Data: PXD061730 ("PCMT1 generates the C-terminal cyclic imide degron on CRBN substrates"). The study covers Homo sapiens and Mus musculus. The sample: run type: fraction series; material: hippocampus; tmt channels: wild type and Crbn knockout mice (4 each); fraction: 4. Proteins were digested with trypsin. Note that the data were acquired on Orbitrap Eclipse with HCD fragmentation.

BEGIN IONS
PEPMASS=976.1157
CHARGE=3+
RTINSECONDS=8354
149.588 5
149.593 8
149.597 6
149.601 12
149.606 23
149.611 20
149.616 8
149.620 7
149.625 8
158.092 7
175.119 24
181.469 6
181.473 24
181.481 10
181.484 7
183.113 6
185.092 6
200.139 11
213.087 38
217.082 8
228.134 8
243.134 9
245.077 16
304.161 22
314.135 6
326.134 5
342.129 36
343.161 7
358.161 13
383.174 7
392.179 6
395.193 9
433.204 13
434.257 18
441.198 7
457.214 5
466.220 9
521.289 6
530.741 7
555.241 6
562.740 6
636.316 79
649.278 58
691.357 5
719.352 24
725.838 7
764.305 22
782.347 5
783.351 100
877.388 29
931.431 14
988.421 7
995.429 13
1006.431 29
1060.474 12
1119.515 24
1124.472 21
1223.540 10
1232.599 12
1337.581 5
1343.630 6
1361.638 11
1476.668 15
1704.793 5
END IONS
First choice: (+304.21)-ESDM(+15.99)PDEVNIDELLELDSEEER (very high)
PTMs: a TMTpro tag on the N-terminus and oxidation on M4 | Elemental formula: C114[13C]7H193N27[15N]2O52S | Precursor mass error: +0.2 ppm | Matched intensity: 76% | Bonds covered: 19 of 21 | Organism: Mus musculus
Labelled peaks:
- 158.092: y1-NH3
- 175.119: y1
- 185.092: int PD-CO
- 200.139: int NI-CO
- 213.087: int PD
- 217.082: int SE
- 228.134: int NI
- 243.134: int EL
- 245.077: int DE
- 304.161: y2
- 342.129: int PDE
- 343.161: int EVN
- 358.161: int IDE
- 433.204: y3
- 434.257: b1
- 441.198: int PDEV
- 521.289: b2
- 555.241: int PDEVN
- 636.316: b3
- 649.278: y5
- 719.352: b4-CH4SO
- 764.305: y6
- 783.351: b4
- 877.388: y7
- 931.431: b6-CH4SO
- 988.421: y8-H2O
- 995.429: b6
- 1006.431: y8
- 1060.474: b7-CH4SO
- 1119.515: y9
- 1124.472: b7
- 1223.540: b8
- 1232.599: y10
- 1337.581: b9
- 1343.630: y11-H2O
- 1361.638: y11
- 1476.668: y12